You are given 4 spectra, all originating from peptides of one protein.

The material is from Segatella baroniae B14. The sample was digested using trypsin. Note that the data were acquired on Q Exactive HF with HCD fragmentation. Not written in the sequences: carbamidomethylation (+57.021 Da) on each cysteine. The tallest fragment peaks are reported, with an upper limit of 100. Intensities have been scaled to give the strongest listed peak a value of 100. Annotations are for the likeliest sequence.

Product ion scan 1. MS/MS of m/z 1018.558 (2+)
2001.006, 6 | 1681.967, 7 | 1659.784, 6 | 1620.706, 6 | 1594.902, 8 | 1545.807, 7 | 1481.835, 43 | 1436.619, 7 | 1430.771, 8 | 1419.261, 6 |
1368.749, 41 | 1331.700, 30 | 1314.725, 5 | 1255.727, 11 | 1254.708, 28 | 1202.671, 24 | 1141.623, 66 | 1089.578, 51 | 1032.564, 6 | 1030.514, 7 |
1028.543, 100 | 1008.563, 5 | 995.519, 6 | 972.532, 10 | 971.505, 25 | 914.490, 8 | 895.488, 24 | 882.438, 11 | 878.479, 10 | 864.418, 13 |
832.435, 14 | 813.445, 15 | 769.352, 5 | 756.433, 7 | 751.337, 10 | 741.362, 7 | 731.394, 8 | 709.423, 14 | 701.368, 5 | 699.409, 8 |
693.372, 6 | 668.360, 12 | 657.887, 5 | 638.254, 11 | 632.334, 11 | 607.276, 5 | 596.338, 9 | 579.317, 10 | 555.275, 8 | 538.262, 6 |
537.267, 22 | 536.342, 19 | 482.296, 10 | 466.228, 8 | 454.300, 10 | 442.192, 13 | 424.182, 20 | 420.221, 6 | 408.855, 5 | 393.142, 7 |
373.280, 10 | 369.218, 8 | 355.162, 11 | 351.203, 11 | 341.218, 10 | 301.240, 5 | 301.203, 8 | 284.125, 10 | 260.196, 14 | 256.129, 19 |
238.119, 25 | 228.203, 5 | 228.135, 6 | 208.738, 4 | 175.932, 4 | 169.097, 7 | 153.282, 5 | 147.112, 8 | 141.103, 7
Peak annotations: 147.112 (y1); 260.196 (y2); 373.280 (y3); 536.342 (y4); 699.409 (y5); 756.433 (y6); 813.445 (y7); 914.490 (y8); 971.505 (y9); 1028.543 (y10); 1141.623 (y11); 1254.708 (y12); 1368.749 (y13); 1481.835 (y14); 1594.902 (y15); 1681.967 (y16); 284.125 (b3); 355.162 (b4); 442.192 (b5); 555.275 (b6); 668.360 (b7); 895.488 (b9); 1008.563 (b10); 424.182 (b5-H2O); 537.267 (b6-H2O); 256.129 (a3); 141.103 (AP-CO internal); 169.097 (AP internal); 228.135 (LN internal); 341.218 (ILN internal); 454.300 (ILNL internal); 482.296 (PASIL internal); 596.338 (PASILN internal)
Call: DAPASILNLLGGTGGYYIIK
Certainty: 99%
Likely also present: LTYNDVEIGSITVNEELK (2+), giving 731.394 (y6); 832.435 (y7); 1089.578 (y10); 1331.700 (y12); 1430.771 (y13); 1545.807 (y14)

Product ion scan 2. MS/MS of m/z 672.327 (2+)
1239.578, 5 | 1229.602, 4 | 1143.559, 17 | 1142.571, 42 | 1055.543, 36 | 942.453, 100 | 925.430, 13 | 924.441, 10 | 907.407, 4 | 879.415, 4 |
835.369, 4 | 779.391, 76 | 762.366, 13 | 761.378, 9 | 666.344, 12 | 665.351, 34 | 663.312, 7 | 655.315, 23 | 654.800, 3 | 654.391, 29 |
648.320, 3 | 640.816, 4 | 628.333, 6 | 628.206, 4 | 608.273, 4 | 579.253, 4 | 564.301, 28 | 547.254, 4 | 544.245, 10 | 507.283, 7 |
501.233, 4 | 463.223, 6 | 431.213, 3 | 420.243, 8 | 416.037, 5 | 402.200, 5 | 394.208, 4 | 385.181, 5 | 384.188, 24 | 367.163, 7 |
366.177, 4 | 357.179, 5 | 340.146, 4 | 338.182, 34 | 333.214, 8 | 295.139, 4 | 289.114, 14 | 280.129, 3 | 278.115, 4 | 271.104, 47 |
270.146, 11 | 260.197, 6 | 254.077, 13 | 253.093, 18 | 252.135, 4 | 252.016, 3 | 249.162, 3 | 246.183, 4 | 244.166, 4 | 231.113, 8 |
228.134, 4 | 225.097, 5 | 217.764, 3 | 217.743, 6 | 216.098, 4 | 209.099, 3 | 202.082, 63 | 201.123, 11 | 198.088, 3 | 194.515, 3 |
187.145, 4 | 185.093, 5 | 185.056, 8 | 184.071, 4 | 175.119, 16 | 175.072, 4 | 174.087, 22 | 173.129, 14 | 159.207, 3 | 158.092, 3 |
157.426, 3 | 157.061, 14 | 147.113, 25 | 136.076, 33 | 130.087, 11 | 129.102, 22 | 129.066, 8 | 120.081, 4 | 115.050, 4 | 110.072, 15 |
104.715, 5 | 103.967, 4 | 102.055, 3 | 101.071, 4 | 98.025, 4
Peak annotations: 147.113 (y1); 246.183 (y2); 333.214 (y3); 420.243 (y4); 507.283 (y5); 564.301 (y6); 665.351 (y7); 779.391 (y8); 942.453 (y9); 1055.543 (y10); 1142.571 (y11); 1229.602 (y12); 202.082 (b2); 289.114 (b3); 402.200 (b4); 129.102 (y1-H2O); 130.087 (y1-NH3); 648.320 (y7-NH3); 761.378 (y8-H2O); 762.366 (y8-NH3); 924.441 (y9-H2O); 925.430 (y9-NH3); 463.223 (y9-NH3++); 184.071 (b2-H2O); 185.056 (b2-NH3); 271.104 (b3-H2O); 384.188 (b4-H2O); 547.254 (b5-H2O); 174.087 (a2); 663.312 (prec-H2O++); 157.061 (SS-H2O internal); 173.129 (SL-CO internal); 175.072 (SS internal); 198.088 (NT-H2O internal); 201.123 (SL internal); 216.098 (NT internal); 278.115 (YN internal); 136.076 (Y immonium)
Call: NSSLYNTGSSSVK
Certainty: 99%

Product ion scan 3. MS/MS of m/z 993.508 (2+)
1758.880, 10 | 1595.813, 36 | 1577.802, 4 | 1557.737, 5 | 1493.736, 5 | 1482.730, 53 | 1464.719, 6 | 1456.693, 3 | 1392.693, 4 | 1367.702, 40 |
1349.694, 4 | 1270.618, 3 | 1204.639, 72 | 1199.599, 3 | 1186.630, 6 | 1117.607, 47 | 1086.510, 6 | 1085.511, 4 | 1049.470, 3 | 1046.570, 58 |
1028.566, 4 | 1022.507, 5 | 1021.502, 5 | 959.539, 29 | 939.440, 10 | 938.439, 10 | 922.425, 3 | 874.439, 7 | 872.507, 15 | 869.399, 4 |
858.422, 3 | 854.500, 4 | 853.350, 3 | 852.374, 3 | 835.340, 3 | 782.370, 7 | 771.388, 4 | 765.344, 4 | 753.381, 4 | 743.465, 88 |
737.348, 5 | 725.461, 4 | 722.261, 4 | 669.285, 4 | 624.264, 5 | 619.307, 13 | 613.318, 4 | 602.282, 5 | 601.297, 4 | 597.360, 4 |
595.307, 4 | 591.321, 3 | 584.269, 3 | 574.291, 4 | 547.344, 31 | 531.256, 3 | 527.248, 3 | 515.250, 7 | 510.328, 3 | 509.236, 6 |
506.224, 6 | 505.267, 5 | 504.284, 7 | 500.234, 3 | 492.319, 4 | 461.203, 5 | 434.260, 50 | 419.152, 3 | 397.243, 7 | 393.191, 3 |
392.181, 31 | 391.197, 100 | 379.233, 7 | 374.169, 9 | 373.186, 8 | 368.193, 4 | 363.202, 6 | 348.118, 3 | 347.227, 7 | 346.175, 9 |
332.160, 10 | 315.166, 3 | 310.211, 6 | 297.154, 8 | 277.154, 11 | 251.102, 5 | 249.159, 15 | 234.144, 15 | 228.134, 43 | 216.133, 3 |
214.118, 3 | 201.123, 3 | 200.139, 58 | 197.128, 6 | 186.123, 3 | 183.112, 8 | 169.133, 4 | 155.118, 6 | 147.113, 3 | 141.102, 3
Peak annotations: 147.113 (y1); 234.144 (y2); 347.227 (y3); 434.260 (y4); 547.344 (y5); 743.465 (y7); 872.507 (y8); 959.539 (y9); 1046.570 (y10); 1117.607 (y11); 1204.639 (y12); 1367.702 (y13); 1482.730 (y14); 1595.813 (y15); 1758.880 (y16); 228.134 (b2); 391.197 (b3); 504.284 (b4); 619.307 (b5); 782.370 (b6); 869.399 (b7); 216.133 (y2-H2O); 854.500 (y8-H2O); 1028.566 (y10-H2O); 1186.630 (y12-H2O); 1349.694 (y13-H2O); 1464.719 (y14-H2O); 1577.802 (y15-H2O); 373.186 (b3-H2O); 374.169 (b3-NH3); 601.297 (b5-H2O); 602.282 (b5-NH3); 765.344 (b6-NH3); 852.374 (b7-NH3); 922.425 (b8-H2O); 200.139 (a2); 363.202 (a3); 169.133 (PV-CO internal); 183.112 (IS-H2O internal); 197.128 (PV internal); 201.123 (IS internal); 249.159 (LY-CO internal); 251.102 (YS internal); 277.154 (LY internal); 310.211 (PVI internal); 392.181 (YLD internal); 397.243 (PVIS internal); 505.267 (LYLD internal); 510.328 (PVISL internal); 597.360 (PVISLS internal)
Call: NLYLDYSASSEPVISLSK
Certainty: 99%

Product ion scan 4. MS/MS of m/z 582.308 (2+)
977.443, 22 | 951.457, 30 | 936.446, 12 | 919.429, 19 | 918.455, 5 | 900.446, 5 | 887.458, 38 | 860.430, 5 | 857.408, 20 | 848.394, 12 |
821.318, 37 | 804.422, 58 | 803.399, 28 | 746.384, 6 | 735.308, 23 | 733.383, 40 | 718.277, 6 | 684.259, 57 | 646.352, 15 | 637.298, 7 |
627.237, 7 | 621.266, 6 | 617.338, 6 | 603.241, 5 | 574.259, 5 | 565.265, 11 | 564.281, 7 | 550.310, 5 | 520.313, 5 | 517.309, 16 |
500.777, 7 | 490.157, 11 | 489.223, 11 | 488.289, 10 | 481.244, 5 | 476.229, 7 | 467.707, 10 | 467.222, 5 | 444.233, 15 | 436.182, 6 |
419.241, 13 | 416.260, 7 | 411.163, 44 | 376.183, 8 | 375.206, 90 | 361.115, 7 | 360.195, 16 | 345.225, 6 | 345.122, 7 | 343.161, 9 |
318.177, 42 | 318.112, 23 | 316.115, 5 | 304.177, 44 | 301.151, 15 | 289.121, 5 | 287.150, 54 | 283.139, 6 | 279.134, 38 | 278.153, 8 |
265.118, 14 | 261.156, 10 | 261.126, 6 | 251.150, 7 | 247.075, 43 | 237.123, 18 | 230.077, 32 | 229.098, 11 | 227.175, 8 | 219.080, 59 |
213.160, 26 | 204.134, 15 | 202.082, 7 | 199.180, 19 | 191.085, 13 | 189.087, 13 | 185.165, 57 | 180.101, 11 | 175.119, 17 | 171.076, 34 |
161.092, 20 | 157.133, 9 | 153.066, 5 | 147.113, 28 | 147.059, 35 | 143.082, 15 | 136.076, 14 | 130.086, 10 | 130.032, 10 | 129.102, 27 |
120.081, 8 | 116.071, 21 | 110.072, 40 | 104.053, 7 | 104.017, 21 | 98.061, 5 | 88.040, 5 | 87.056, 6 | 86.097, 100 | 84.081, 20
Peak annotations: 175.119 (y1); 345.225 (y3); 416.260 (y4); 517.309 (y5); 646.352 (y6); 733.383 (y7); 804.422 (y8); 951.457 (y9); 476.229 (y9++); 213.160 (b2); 360.195 (b3); 887.458 (y9-CH4SO); 444.233 (y9-CH4SO++); 467.222 (y9-H2O++); 185.165 (a2); 550.310 (prec-CH4SO++); 86.097 (L/I immonium); 104.053 (M immonium)
Call: VIM(+15.99)ASETAGIR
Certainty: 99%
Likely also present: DMAINNMDNK (2+), giving 147.113 (y1); 247.075 (b2); 261.156 (y2); 318.112 (b3); 376.183 (y3); 621.266 (y5); 735.308 (y6); 848.394 (y7); 919.429 (y8)

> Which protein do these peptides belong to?
Putative lipoprotein (PBR_1238, D8DYY9).

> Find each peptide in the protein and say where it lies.
VIMASETAGIR (209-219), NLYLDYSASSEPVISLSK (228-245), DAPASILNLLGGTGGYYIIK (246-265), NSSLYNTGSSSVK (332-344).

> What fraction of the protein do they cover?
Out of 495 residues, 62; that is 13%.